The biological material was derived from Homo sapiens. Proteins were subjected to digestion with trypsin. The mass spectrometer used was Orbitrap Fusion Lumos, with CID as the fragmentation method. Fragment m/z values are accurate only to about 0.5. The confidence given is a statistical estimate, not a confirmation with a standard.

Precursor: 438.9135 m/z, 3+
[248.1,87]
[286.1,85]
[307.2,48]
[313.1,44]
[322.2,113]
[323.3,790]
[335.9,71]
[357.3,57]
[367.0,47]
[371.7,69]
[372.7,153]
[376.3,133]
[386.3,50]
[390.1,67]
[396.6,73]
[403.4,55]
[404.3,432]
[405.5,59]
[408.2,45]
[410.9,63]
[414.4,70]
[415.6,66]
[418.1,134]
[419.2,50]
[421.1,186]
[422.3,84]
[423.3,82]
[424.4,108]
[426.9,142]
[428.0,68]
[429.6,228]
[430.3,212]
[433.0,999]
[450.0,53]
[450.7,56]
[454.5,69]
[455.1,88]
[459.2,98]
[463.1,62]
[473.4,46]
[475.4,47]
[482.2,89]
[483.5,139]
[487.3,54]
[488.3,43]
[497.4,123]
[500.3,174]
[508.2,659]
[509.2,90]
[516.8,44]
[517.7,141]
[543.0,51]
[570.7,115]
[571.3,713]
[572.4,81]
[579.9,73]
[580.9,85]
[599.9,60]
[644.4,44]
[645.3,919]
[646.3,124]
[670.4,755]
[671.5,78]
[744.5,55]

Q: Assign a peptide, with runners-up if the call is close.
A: [+229.1629]-GVNAVHWFR (secure, 99%)

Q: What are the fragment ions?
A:
286.1 b4^2
322.2 y2
323.3 y4^2
372.7 y5^2
386.3 b2
404.3 b6^2
408.2 y6^2
433.0 precursor-H2O^3
497.4 b7^2
500.3 b3
508.2 y3
509.2 y3+i
571.3 b4
572.4 b4+i
645.3 y4
646.3 y4+i
670.4 b5
671.5 b5+i
744.5 y5

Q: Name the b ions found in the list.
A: b2, b3, b4, b5, b6 and b7.

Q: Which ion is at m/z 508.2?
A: m/z 508.2, ion y3, the last 3 residues (WFR), charge 1+.

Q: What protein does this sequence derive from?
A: Cryptochrome-1 (CRY1, Q16526), residues 2 to 10.